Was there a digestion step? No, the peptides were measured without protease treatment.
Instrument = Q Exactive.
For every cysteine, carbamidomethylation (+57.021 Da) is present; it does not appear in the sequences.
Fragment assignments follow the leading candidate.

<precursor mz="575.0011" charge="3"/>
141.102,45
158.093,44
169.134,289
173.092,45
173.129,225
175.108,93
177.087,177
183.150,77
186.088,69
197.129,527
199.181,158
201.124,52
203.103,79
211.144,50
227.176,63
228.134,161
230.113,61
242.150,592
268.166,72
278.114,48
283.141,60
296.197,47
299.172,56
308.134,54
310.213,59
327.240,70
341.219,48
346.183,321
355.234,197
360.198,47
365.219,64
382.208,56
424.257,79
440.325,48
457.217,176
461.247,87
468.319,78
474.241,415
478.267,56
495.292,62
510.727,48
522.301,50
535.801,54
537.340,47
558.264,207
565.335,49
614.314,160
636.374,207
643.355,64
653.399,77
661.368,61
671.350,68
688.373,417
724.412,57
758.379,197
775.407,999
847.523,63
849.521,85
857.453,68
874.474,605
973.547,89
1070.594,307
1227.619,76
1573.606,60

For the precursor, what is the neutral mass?
Using (m/z − 1.00728) × 3, the mass is 1721.981 Da.

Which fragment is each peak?
158.093 -> internal NA-CO, 169.134 -> internal PV-CO, 173.129 -> internal SI-CO, 186.088 -> internal NA, 197.129 -> internal PV, 199.181 -> internal LL-CO, 201.124 -> internal SI, 227.176 -> internal LL, 228.134 -> internal LN, 230.113 -> internal TQ, 242.150 -> b3, 268.166 -> internal APV, 283.141 -> internal NAP, 296.197 -> internal PVV, 299.172 -> internal LNA, 327.240 -> a4, 341.219 -> internal LLN, 346.183 -> y3, 355.234 -> b4, 382.208 -> internal NAPV, 440.325 -> a5, 457.217 -> y4-NH3, 468.319 -> b5, 474.241 -> y4, 478.267 -> y9-H2O(2+), 535.801 -> y10(2+), 558.264 -> y5-NH3, 565.335 -> b6-NH3, 636.374 -> b7-NH3, 653.399 -> b7, 671.350 -> y6-NH3, 688.373 -> y6, 758.379 -> y7-NH3, 775.407 -> y7, 849.521 -> b9, 857.453 -> y8-NH3, 874.474 -> y8, 973.547 -> y9, 1070.594 -> y10

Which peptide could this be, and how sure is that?
GALLLNAPVVSITQGRN
Confidence: 99%

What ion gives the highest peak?
At m/z 775.407 the ion is y7, which denotes the last 7 residues (SITQGRN), charge 1+.